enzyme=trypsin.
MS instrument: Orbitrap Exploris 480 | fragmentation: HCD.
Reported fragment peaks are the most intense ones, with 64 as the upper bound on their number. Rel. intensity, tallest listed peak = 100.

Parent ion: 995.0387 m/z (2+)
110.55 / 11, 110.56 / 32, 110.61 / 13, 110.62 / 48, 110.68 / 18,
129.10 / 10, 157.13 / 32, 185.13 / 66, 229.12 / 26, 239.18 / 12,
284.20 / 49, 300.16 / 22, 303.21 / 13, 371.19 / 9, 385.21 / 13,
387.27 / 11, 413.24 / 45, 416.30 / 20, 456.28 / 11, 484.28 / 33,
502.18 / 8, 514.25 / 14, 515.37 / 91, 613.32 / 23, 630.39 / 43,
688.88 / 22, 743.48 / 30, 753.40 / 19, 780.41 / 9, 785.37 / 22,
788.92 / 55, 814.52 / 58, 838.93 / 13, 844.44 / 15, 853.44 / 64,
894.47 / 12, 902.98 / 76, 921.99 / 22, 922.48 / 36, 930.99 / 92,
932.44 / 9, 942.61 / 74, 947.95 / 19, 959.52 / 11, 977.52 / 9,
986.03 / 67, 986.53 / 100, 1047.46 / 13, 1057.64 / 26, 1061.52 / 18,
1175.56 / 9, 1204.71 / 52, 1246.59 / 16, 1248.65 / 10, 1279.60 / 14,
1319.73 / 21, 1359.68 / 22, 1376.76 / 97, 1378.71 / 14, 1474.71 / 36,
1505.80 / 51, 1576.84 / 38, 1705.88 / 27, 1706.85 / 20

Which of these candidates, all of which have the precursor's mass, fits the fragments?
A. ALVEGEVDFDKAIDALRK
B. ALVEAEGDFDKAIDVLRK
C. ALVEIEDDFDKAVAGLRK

It is B, ALVEAEGDFDKAIDVLRK. Looking at matched b and y ions, we get 12 for A, 33 for B and 12 for C.

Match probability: 99%
Annotated peaks: {"prec-NH3++": 986.53, "y_12": 1376.76, "y_4": 515.37, "y_16++": 902.98, "y_8": 942.61, "prec-H2O++": 986.03, "b_2": 185.13, "y_15++": 853.44, "y_7": 814.52, "y_14++": 788.92, "y_10": 1204.71, "y_13": 1505.80, "b_3": 284.20, "b_4": 413.24, "y_5": 630.39, "y_14": 1576.84, "b_14": 1474.71, "b_5": 484.28, "a_2": 157.13, "y_6": 743.48, "y_15": 1705.88, "y_9": 1057.64, "int(VE)": 229.12, "b_6": 613.32, "int(VEA)": 300.16, "b_13": 1359.68, "b_8": 785.37, "y_12++": 688.88, "b_17++": 921.99, "y_11": 1319.73, "y_3": 416.30, "y_13++": 753.40, "b_12": 1246.59, "y_15-H2O++": 844.44, "b_10": 1047.46, "y_2": 303.21, "y_16-NH3++": 894.47, "a_5": 456.28, "y_17++": 959.52, "y_1-H2O": 129.10, "b_9": 932.44, "b_11": 1175.56, "y_14-NH3++": 780.41}